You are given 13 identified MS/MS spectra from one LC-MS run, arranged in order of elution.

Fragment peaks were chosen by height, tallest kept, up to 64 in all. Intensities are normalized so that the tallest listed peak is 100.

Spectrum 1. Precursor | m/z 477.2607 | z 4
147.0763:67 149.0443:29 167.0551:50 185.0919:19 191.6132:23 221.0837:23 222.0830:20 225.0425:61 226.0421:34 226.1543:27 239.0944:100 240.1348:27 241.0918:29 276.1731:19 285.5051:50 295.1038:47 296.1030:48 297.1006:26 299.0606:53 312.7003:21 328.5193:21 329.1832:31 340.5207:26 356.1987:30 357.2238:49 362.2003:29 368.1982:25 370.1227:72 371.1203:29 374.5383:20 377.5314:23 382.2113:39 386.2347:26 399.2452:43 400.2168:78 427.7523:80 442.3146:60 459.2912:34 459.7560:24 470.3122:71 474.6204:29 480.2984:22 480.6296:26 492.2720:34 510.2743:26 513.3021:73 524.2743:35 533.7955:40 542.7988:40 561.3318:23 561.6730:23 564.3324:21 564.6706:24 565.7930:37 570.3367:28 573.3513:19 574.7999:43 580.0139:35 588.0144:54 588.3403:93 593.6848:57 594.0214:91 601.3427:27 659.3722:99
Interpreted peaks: 147.0763 -> y_1, 459.2912 -> y_4, 588.3403 -> y_5, 659.3722 -> y_6, 399.2452 -> b_3, 312.7003 -> b_5 2+, 386.2347 -> b_6 2+, 459.7560 -> b_7 2+, 524.2743 -> b_8 2+, 574.7999 -> b_9 2+, 191.6132 -> b_3-NH3 2+, 565.7930 -> b_9-H2O 2+, 329.1832 -> int AEK, 400.2168 -> int AEKA
ID: RKNPKFM[Oxidation]ETVAEKALQ - 0.99
Calculated mass: 1905.0142 Da
Error: -0.3 ppm
Share of listed intensity explained: 25%
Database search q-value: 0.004
Taxon: Homo sapiens

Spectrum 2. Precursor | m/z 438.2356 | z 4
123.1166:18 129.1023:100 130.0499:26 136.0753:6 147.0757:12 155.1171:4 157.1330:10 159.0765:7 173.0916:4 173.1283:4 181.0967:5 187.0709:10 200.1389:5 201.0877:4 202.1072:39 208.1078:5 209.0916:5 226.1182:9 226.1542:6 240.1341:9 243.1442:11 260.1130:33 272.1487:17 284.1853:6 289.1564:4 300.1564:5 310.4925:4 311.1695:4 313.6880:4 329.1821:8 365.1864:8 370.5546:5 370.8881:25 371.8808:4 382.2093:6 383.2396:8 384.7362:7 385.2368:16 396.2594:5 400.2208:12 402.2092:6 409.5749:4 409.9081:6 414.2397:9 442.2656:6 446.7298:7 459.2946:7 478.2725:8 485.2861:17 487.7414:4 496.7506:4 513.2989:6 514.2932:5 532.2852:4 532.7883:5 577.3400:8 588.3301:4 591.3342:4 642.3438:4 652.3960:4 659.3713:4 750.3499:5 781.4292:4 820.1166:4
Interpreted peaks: 147.0757 -> y_1, 459.2946 -> y_4, 588.3301 -> y_5, 659.3713 -> y_6, 243.1442 -> b_2, 496.7506 -> b_8 2+, 130.0499 -> y_1-NH3, 442.2656 -> y_4-NH3, 642.3438 -> y_6-NH3, 226.1182 -> b_2-NH3, 487.7414 -> b_8-H2O 2+
ID: KNPKFM[Oxidation]ETVAEKALQ - 0.90
Calculated mass: 1748.9131 Da
Error: +0.1 ppm
Share of listed intensity explained: 15%
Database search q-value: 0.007
Taxon: Homo sapiens

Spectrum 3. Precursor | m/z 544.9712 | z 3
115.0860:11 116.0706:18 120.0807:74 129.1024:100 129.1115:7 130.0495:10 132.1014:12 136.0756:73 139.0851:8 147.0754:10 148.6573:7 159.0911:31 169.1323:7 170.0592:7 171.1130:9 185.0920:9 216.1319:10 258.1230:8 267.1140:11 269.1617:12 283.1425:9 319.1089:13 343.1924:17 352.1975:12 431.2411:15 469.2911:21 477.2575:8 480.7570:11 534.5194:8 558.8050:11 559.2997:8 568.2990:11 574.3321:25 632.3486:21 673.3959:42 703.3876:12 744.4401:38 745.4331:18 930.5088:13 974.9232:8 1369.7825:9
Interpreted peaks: 147.0754 -> y_1, 574.3321 -> y_5, 673.3959 -> y_6, 744.4401 -> y_7, 930.5088 -> y_8, 632.3486 -> b_5, 703.3876 -> b_6, 352.1975 -> b_6 2+, 480.7570 -> b_8 2+, 130.0495 -> y_1-NH3, 343.1924 -> b_6-H2O 2+, 171.1130 -> int AV, 258.1230 -> int AW, 120.0807 -> Imm-F, 159.0911 -> Imm-W
ID: ERAFKAWAVARLSQ - 0.90
Calculated mass: 1631.8896 Da
Error: +1.3 ppm
Share of listed intensity explained: 43%
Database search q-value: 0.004
Taxon: Homo sapiens

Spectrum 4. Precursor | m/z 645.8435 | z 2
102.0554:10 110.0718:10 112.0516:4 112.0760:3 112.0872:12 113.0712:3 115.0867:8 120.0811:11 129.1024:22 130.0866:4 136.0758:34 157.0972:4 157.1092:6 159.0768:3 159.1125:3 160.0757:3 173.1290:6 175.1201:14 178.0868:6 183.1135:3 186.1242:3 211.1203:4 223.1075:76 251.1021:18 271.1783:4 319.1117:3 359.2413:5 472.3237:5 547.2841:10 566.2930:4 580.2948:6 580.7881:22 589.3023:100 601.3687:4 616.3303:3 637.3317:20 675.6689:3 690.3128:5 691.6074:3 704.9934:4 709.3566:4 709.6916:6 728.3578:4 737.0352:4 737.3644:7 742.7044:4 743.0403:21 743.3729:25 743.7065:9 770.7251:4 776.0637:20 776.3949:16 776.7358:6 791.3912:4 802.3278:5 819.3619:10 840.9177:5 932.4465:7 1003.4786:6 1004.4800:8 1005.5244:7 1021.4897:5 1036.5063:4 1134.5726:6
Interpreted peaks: 359.2413 -> y_3, 472.3237 -> y_4, 601.3687 -> y_5, 1005.5244 -> y_8, 1134.5726 -> y_9, 690.3128 -> b_5, 819.3619 -> b_6, 932.4465 -> b_7, 1003.4786 -> b_8, 580.2948 -> b_9 2+, 271.1783 -> y_2-NH3, 802.3278 -> b_6-NH3, 637.3317 -> precursor-NH3 2+, 102.0554 -> Imm-E, 112.0872 -> Imm-R-NH3, 120.0811 -> Imm-F
ID: REFQEEIARL - 0.99
Calculated mass: 1289.6728 Da
Error: -0.3 ppm
Share of listed intensity explained: 18%
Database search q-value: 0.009

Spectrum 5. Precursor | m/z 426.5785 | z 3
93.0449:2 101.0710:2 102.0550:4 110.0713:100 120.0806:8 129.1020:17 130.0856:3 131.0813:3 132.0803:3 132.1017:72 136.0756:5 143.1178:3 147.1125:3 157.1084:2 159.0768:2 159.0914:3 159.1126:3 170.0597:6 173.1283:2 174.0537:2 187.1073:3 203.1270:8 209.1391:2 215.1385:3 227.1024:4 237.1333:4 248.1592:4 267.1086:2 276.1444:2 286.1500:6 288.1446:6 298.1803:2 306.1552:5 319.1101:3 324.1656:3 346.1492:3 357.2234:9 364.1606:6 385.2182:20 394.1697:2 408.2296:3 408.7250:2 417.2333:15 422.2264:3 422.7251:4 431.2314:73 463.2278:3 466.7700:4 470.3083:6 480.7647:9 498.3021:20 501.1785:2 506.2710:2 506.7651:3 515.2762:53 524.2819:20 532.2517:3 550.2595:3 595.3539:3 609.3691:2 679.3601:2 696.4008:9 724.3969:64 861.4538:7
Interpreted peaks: 132.1017 -> y_1, 286.1500 -> b_2, 385.2182 -> b_3, 498.3021 -> b_4, 595.3539 -> b_5, 298.1803 -> b_5 2+, 724.3969 -> b_6, 861.4538 -> b_7, 431.2314 -> b_7 2+, 480.7647 -> b_8 2+, 524.2819 -> b_9 2+, 422.2264 -> b_7-H2O 2+, 515.2762 -> b_9-H2O 2+, 357.2234 -> a_3, 470.3083 -> a_4, 696.4008 -> a_6, 159.1126 -> int VS-CO, 187.1073 -> int VS, 209.1391 -> int HV-CO, 227.1024 -> int PE, 237.1333 -> int HV, 267.1086 -> int EH, 306.1552 -> int HVS-H2O, 324.1656 -> int HVS, 346.1492 -> int PEH-H2O, 364.1606 -> int PEH, 463.2278 -> int PEHV, 550.2595 -> int PEHVS, 102.0550 -> Imm-E, 110.0713 -> Imm-H
ID: REVLPEHVSVL - 0.99
Calculated mass: 1276.7139 Da
Error: -0.2 ppm
Share of listed intensity explained: 79%
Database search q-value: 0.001
Taxon: Homo sapiens

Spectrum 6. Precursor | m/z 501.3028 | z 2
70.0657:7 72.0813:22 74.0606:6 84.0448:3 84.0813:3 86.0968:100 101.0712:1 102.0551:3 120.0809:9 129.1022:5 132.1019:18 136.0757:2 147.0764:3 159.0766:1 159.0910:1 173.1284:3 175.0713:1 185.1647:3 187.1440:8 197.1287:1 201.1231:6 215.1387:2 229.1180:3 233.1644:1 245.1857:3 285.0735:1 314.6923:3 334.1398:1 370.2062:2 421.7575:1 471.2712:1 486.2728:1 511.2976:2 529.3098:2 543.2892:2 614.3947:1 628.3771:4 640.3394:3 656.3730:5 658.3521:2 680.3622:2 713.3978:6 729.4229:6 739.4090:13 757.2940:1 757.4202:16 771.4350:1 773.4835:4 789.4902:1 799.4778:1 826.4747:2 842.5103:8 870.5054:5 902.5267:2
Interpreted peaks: 132.1019 -> y_1, 245.1857 -> y_2, 773.4835 -> y_7, 902.5267 -> y_8, 229.1180 -> b_2, 543.2892 -> b_5, 656.3730 -> b_6, 757.4202 -> b_7, 870.5054 -> b_8, 739.4090 -> b_7-H2O, 370.2062 -> b_7-H2O 2+, 201.1231 -> a_2, 628.3771 -> a_6, 729.4229 -> a_7, 842.5103 -> a_8, 187.1440 -> int IT-CO, 197.1287 -> int IT-H2O, 215.1387 -> int IT, 72.0813 -> Imm-V, 74.0606 -> Imm-T, 84.0448 -> Imm-E-H2O, 86.0968 -> Imm-L/I, 102.0551 -> Imm-E
ID: VETRGITIL - 0.99
Calculated mass: 1000.5917 Da
Error: -0.6 ppm
Share of listed intensity explained: 76%
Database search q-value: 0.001
Taxon: Homo sapiens

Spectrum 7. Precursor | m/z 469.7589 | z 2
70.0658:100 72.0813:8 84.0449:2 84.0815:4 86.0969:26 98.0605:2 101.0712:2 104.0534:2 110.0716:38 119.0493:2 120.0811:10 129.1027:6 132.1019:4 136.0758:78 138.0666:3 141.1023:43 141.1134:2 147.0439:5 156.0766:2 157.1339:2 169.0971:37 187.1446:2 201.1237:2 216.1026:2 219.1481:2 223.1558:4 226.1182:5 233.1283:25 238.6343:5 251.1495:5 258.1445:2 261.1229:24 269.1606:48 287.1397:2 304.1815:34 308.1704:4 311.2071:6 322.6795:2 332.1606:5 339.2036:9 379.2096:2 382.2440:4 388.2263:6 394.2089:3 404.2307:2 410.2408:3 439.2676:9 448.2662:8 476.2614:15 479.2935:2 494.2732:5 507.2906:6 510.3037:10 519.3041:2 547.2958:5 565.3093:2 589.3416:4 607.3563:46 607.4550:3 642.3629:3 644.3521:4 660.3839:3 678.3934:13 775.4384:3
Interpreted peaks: 132.1019 -> y_1, 269.1606 -> y_2, 382.2440 -> y_3, 439.2676 -> y_4, 510.3037 -> y_5, 607.3563 -> y_6, 304.1815 -> y_6 2+, 678.3934 -> y_7, 775.4384 -> y_8, 388.2263 -> y_8 2+, 261.1229 -> b_2, 332.1606 -> b_3, 251.1495 -> y_2-H2O, 233.1283 -> a_2, 141.1023 -> int PA-CO, 169.0971 -> int PA, 226.1182 -> int PAG, 308.1704 -> int GLH, 339.2036 -> int PAGL, 379.2096 -> int AGLH, 394.2089 -> int PAPAG, 476.2614 -> int PAGLH, 507.2906 -> int PAPAGL, 70.0658 -> Imm-P, 86.0969 -> Imm-L/I, 110.0716 -> Imm-H, 136.0758 -> Imm-Y
ID: YPAPAGLHI - 0.99
Calculated mass: 937.5022 Da
Error: +1.2 ppm
Share of listed intensity explained: 83%
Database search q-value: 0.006
Taxon: Homo sapiens

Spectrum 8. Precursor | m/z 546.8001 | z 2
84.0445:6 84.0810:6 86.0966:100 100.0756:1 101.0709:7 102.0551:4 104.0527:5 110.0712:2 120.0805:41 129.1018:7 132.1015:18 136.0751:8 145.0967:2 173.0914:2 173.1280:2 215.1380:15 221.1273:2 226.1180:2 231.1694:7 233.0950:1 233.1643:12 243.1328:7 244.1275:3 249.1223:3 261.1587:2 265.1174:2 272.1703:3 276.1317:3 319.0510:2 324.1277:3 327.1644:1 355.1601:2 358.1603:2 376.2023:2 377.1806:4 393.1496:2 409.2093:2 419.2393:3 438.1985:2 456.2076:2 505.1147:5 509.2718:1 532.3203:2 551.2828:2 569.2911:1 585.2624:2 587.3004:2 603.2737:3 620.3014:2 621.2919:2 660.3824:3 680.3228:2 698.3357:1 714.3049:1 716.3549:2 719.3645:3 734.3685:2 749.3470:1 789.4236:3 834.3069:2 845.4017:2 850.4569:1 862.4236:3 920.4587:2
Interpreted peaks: 132.1015 -> y_1, 231.1694 -> y_2, 850.4569 -> y_7, 243.1328 -> b_2, 358.1603 -> b_3, 587.3004 -> b_5, 734.3685 -> b_6, 862.4236 -> b_7, 569.2911 -> b_5-H2O, 716.3549 -> b_6-H2O, 845.4017 -> b_7-NH3, 215.1380 -> a_2, 221.1273 -> int TF-CO, 244.1275 -> int DK, 249.1223 -> int TF, 276.1317 -> int FQ, 377.1806 -> int TFQ, 84.0445 -> Imm-E-H2O, 84.0810 -> Imm-K-NH3, 86.0966 -> Imm-L/I, 101.0709 -> Imm-Q, 102.0551 -> Imm-E, 120.0805 -> Imm-F
ID: IEDKTFQVL - 0.99
Calculated mass: 1091.5863 Da
Error: -0.6 ppm
Share of listed intensity explained: 69%
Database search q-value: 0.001
Taxon: Homo sapiens

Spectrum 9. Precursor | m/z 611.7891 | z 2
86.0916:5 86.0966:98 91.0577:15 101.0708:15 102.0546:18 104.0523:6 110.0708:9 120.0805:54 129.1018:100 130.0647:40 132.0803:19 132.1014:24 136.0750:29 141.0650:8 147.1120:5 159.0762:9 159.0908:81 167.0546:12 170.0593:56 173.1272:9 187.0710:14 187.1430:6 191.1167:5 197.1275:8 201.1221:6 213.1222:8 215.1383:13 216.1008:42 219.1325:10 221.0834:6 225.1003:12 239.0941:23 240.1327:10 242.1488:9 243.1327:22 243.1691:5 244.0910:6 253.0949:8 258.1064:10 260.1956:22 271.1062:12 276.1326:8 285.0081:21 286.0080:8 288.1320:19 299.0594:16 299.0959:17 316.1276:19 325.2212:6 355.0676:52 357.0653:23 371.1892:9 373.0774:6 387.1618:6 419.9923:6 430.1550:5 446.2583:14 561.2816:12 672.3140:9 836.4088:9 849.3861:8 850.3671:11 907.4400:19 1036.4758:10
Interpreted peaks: 132.1014 -> y_1, 260.1956 -> y_2, 446.2583 -> y_4, 561.2816 -> y_5, 836.4088 -> y_7, 907.4400 -> y_8, 1036.4758 -> y_9, 316.1276 -> b_2, 387.1618 -> b_3, 243.1691 -> y_2-NH3, 672.3140 -> y_6-NH3, 288.1320 -> a_2, 430.1550 -> int QDGE, 86.0966 -> Imm-L/I, 101.0708 -> Imm-Q, 102.0546 -> Imm-E, 120.0805 -> Imm-F, 159.0908 -> Imm-W
ID: WEAFQDGEKL - 0.99
Calculated mass: 1221.5666 Da
Error: -2.4 ppm
Share of listed intensity explained: 37%
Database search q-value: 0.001
Taxon: Homo sapiens

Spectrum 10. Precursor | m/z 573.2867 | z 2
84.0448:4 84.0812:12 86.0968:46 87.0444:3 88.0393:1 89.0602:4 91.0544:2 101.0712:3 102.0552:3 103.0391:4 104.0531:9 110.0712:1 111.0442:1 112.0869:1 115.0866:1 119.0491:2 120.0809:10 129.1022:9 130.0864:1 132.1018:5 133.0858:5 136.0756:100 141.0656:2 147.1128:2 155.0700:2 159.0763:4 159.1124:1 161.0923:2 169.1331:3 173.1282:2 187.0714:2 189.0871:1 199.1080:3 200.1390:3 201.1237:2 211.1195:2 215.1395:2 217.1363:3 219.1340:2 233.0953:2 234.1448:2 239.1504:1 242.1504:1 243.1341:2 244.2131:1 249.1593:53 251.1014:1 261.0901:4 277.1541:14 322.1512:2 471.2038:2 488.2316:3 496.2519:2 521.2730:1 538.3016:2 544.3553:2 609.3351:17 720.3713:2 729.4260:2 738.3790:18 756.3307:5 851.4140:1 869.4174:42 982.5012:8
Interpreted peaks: 132.1018 -> y_1, 219.1340 -> y_2, 538.3016 -> y_4, 609.3351 -> y_5, 738.3790 -> y_6, 869.4174 -> y_7, 982.5012 -> y_8, 277.1541 -> b_2, 201.1237 -> y_2-H2O, 521.2730 -> y_4-NH3, 720.3713 -> y_6-H2O, 851.4140 -> y_7-H2O, 249.1593 -> a_2, 233.0953 -> int ME-CO, 251.1014 -> int YS, 261.0901 -> int ME, 488.2316 -> int MEAR, 84.0448 -> Imm-E-H2O, 86.0968 -> Imm-L/I, 102.0552 -> Imm-E, 104.0531 -> Imm-M, 112.0869 -> Imm-R-NH3, 136.0756 -> Imm-Y
ID: YLMEARYSL - 0.99
Calculated mass: 1144.5587 Da
Error: +0.1 ppm
Share of listed intensity explained: 75%
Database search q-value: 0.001
Taxon: Homo sapiens

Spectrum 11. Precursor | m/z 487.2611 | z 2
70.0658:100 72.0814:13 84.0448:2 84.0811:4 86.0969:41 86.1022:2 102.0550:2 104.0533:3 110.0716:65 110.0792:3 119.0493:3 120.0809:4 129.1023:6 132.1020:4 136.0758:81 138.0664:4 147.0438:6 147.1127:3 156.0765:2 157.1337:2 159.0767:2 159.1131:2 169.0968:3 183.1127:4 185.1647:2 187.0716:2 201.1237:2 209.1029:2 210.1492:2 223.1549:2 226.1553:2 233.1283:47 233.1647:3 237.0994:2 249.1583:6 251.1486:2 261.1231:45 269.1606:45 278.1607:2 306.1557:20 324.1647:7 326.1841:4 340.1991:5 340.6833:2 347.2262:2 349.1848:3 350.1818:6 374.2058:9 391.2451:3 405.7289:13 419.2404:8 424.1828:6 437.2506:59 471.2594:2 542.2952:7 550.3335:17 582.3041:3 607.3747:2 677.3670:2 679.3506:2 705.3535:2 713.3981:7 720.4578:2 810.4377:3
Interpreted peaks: 132.1020 -> y_1, 269.1606 -> y_2, 340.1991 -> y_3, 437.2506 -> y_4, 550.3335 -> y_5, 713.3981 -> y_6, 405.7289 -> y_7 2+, 261.1231 -> b_2, 424.1828 -> b_3, 705.3535 -> b_6, 251.1486 -> y_2-H2O, 419.2404 -> y_4-H2O, 233.1283 -> a_2, 677.3670 -> a_6, 169.0968 -> int PA, 209.1029 -> int AH, 306.1557 -> int PAH, 374.2058 -> int PYI, 471.2594 -> int PYIP, 542.2952 -> int PYIPA, 70.0658 -> Imm-P, 86.0969 -> Imm-L/I, 110.0716 -> Imm-H, 136.0758 -> Imm-Y
ID: YPYIPAHI - 0.99
Calculated mass: 972.5069 Da
Error: +0.8 ppm
Share of listed intensity explained: 82%
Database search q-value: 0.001
Taxon: Homo sapiens

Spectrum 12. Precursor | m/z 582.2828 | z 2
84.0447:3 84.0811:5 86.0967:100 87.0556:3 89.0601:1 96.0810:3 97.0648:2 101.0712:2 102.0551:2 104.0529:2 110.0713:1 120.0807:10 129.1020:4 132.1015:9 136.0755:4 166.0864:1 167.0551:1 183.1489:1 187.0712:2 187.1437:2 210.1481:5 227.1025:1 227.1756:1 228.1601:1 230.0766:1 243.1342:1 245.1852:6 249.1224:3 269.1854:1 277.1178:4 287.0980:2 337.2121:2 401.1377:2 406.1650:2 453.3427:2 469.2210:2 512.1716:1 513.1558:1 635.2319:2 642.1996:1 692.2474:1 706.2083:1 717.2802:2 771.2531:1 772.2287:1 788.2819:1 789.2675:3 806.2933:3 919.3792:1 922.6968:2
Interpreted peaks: 132.1015 -> y_1, 245.1852 -> y_2, 277.1178 -> b_2, 406.1650 -> b_3, 635.2319 -> b_5, 692.2474 -> b_6, 806.2933 -> b_7, 919.3792 -> b_8, 227.1756 -> y_2-H2O, 788.2819 -> b_7-H2O, 789.2675 -> b_7-NH3, 249.1224 -> a_2, 230.0766 -> int ND, 287.0980 -> int NDG, 401.1377 -> int NDGN, 84.0447 -> Imm-E-H2O, 86.0967 -> Imm-L/I, 87.0556 -> Imm-N, 102.0551 -> Imm-E, 120.0807 -> Imm-F
ID: FEENDGNIIL - 0.99
Calculated mass: 1162.5506 Da
Error: +0.4 ppm
Share of listed intensity explained: 74%
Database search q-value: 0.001
Taxon: Homo sapiens

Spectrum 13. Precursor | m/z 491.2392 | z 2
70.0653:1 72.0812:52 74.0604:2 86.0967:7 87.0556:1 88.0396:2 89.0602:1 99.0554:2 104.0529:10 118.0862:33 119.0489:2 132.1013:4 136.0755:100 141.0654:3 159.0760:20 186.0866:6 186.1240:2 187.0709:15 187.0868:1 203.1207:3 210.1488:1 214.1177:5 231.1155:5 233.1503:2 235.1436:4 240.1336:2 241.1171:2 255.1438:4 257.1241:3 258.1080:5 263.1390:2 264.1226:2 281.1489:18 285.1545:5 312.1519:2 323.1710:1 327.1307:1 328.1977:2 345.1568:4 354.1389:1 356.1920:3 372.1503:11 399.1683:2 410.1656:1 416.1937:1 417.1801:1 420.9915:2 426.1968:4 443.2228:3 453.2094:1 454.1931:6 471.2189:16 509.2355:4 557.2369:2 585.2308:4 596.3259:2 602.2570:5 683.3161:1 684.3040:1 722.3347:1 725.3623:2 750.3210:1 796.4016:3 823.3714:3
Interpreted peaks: 118.0862 -> y_1, 281.1489 -> y_2, 187.0709 -> b_2, 258.1080 -> b_3, 372.1503 -> b_4, 471.2189 -> b_5, 602.2570 -> b_6, 263.1390 -> y_2-H2O, 354.1389 -> b_4-H2O, 453.2094 -> b_5-H2O, 454.1931 -> b_5-NH3, 585.2308 -> b_6-NH3, 683.3161 -> b_7-H2O, 684.3040 -> b_7-NH3, 88.0396 -> a_1, 159.0760 -> a_2, 443.2228 -> a_5, 186.0866 -> int AN, 186.1240 -> int NV-CO, 203.1207 -> int VM-CO, 214.1177 -> int NV, 231.1155 -> int VM, 257.1241 -> int AAN, 285.1545 -> int ANV, 345.1568 -> int NVM, 356.1920 -> int AANV, 416.1937 -> int ANVM, 72.0812 -> Imm-V, 87.0556 -> Imm-N, 104.0529 -> Imm-M, 136.0755 -> Imm-Y
ID: DAANVMVYV - 0.99
Calculated mass: 980.4637 Da
Error: +0.1 ppm
Share of listed intensity explained: 82%
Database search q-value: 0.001
Taxon: Homo sapiens

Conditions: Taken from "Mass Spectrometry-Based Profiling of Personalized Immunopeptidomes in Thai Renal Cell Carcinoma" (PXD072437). Source organism: Homo sapiens. Conditions of this sample: material: kidney tumour tissue; clinical group: renal cell carcinoma; extract: HLA class I immunopeptides (W6/32 immunoprecipitation); fraction: 4. No protease was used to prepare these peptides. The peptides were measured on Q Exactive HF.